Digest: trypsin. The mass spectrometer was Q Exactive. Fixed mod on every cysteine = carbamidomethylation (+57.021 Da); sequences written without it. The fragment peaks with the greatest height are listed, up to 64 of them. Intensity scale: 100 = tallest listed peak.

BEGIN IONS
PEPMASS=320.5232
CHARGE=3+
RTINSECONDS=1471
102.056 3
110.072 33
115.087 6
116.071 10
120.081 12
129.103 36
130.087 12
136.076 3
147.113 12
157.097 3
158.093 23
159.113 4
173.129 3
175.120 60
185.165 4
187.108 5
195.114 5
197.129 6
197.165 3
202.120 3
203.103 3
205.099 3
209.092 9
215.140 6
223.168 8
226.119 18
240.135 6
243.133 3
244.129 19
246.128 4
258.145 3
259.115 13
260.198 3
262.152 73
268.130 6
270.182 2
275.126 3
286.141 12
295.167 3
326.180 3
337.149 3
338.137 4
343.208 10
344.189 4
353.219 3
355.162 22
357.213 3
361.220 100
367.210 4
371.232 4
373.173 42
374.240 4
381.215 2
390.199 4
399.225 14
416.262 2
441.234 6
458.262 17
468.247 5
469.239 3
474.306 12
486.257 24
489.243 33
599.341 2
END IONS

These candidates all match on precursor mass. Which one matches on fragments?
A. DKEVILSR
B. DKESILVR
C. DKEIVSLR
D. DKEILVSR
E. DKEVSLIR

Result: D, DKEILVSR. Matching b and y ions: 4 for A, 3 for B, 5 for C, 8 for D and 3 for E.

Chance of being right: 99%
Fragment matches: y1 at 175.120; y2 at 262.152; y3 at 361.220; y4 at 474.306; b2 at 244.129; b3 at 373.173; b4 at 486.257; b5 at 599.341; y1-NH3 at 158.093; y3-H2O at 343.208; b2-H2O at 226.119; b3-H2O at 355.162; b4-H2O at 468.247; a4 at 458.262; internal VS-CO at 159.113; internal VS at 187.108; internal EI-CO at 215.140; internal KE-H2O at 240.135; internal EI at 243.133; internal KE at 258.145; internal KEI-H2O at 353.219; internal KEI at 371.232; Imm-E at 102.056